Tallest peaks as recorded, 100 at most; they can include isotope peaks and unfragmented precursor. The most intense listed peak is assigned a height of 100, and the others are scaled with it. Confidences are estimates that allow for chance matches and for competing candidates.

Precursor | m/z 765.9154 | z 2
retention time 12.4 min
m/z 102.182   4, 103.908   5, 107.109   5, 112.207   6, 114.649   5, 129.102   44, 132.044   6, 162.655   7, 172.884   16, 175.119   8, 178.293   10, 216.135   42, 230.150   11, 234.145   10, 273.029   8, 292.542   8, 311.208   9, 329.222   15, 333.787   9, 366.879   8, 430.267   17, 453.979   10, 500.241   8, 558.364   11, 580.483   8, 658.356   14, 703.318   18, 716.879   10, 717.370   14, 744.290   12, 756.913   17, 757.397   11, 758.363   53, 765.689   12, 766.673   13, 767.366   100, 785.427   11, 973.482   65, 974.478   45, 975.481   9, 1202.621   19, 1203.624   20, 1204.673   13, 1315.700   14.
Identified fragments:
ion	m/z
y2	234.145
y8	973.482
y10	1202.621
y11	1315.700
y11^2	658.356
b2	216.135
b3	329.222
b4	430.267
b5	558.364
y1-H2O	129.102
b3-H2O	311.208
prec-H2O^2	756.913
internal TK	230.150
y8 isotope	974.478
y8 2nd isotope	975.481
y10 isotope	1203.624
Proposed peptides:
- SKITKPNVYHESK	0.99
Precursor error: -2.6 ppm | Intensity explained: 47% | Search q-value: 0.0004 | Protein match: Double-stranded RNA-specific editase 1 (ADARB1, P78563) | Location: 690-702 | Order taken from the database: S1-K2, P6-E11, S12-K13

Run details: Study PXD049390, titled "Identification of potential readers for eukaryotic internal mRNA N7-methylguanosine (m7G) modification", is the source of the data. Sample: Homo sapiens. Experimental condition: strain: HepG2; material: cell lysate; extract: biotinylated RNA probe streptavidin pull-down; fraction: gel band 03. Enzyme: trypsin. The instrument used was Orbitrap Fusion Lumos.